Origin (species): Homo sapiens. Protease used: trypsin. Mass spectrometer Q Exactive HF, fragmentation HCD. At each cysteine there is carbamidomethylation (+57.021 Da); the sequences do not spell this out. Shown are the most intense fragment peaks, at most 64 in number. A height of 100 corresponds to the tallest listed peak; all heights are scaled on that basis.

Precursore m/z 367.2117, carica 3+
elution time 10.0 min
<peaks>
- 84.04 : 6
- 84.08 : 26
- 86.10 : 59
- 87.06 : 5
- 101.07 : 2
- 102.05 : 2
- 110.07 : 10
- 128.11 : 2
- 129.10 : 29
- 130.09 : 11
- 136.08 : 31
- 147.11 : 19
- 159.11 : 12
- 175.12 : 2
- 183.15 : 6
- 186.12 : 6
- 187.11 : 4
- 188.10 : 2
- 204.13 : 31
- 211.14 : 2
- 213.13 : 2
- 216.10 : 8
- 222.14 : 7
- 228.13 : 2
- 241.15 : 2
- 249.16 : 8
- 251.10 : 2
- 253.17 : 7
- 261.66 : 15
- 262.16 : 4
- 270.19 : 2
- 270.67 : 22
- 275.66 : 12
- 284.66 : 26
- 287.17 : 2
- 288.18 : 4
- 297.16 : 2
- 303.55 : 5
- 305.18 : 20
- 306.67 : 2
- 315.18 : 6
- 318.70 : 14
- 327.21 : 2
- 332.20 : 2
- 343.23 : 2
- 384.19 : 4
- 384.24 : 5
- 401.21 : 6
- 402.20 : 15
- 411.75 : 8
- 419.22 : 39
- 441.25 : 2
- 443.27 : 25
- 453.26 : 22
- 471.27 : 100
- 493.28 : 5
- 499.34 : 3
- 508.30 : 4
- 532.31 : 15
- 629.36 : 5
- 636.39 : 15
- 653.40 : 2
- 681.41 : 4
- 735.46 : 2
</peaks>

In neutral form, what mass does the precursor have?
Neutral mass = 3 × (m/z − 1.00728) = 1098.613 Da.

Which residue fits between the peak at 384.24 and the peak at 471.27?
They sit 87.03 apart, and that matches serine (S) (residue mass 87.03).

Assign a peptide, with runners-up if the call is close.
LRGGSPLNTGK
Reliability: 0.99

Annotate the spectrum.
147.11 (y1), 204.13 (y2), 305.18 (y3), 419.22 (y4), 532.31 (y5), 629.36 (y6), 315.18 (y6^2), 270.19 (b2), 384.24 (b4), 471.27 (b5), 284.66 (b6^2), 681.41 (b7), 129.10 (y1-18), 130.09 (y1-17), 186.12 (y2-18), 187.11 (y2-17), 287.17 (y3-18), 401.21 (y4-18), 402.20 (y4-17), 306.67 (y6-17^2), 253.17 (b2-17), 453.26 (b5-18), 275.66 (b6-18^2), 332.20 (b7-18^2), 443.27 (a5), 653.40 (a7), 183.15 (int(PL-28)), 188.10 (int(NT-28)), 211.14 (int(PL)), 216.10 (int(NT)), 228.13 (int(LN)), 84.08 (immonium K-17), 86.10 (immonium L/I), 87.06 (immonium N)

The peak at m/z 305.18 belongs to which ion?
The identity of the m/z 305.18 peak is y3: the last 3 residues (TGK), charge 1+.

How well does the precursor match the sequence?
The error is -1.2 ppm, given a calculated m/z of 367.2121.

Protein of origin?
Collagen alpha-3(VI) chain (COL6A3, P12111), residues 1508 to 1518.

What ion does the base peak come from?
The signal at m/z 471.27 corresponds to b5, namely the first 5 residues (LRGGS), charge 1+.